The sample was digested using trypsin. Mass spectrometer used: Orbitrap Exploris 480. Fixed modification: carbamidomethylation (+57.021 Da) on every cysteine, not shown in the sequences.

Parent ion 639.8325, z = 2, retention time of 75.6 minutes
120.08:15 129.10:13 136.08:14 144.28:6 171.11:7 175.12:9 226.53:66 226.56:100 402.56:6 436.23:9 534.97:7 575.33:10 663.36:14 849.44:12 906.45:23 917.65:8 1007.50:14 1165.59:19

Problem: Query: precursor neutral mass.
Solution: Evaluating 2 × (m/z − 1.00728) gives 1277.650 Da.

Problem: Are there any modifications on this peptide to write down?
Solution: The answer is no.

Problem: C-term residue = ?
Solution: R (arginine).

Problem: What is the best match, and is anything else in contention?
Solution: IGTTGWNLFGGR
Conf.: high, 99%
Close rivals: none in contention

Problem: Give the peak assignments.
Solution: 120.08 (Imm-F); 171.11 (b2+); 175.12 (y1+); 436.23 (y4+); 663.36 (y6+); 849.44 (y7+); 906.45 (y8+); 1007.50 (y9+); 1165.59 (y11+)

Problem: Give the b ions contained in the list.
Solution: b2.

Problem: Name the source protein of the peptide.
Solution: RING-CH-type domain-containing protein (FOMPIDRAFT_161615, S8E647, Fomitopsis schrenkii), residues 213 to 224.

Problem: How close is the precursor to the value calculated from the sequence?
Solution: Error -1.0 ppm vs. calculated m/z 639.8331.